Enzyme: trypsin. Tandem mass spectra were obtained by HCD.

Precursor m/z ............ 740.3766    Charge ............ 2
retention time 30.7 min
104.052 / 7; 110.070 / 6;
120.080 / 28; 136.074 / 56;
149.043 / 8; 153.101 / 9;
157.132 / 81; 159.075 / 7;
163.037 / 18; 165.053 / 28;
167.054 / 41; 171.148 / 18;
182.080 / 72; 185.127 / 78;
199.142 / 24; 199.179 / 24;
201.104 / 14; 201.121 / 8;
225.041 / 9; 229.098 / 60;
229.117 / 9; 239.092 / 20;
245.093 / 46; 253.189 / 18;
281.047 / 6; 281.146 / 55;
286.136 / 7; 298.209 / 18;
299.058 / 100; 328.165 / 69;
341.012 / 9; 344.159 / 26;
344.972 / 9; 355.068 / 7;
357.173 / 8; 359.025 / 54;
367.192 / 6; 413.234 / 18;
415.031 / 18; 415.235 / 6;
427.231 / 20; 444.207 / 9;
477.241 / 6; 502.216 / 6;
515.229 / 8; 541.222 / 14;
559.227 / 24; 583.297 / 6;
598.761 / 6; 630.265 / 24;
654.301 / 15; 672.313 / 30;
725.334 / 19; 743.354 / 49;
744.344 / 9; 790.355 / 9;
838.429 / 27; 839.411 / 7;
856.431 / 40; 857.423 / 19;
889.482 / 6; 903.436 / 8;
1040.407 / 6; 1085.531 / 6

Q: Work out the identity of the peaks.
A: 157.13 [a2], 185.13 [b2], 182.08 [y1], 136.07 [immonium Y], 281.15 [y2], 743.35 [b8], 856.43 [b9], 838.43 [b9-H2O], 344.16 [internal PM[Oxidation]V], 725.33 [b8-H2O], 298.21 [b3], 413.23 [b4], 357.17 [internal ADGL], 104.05 [immonium M], 286.14 [internal DGL]

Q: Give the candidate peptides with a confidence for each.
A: {"AIIDSADGLPM[Oxidation]VVY": "confident, 99%"}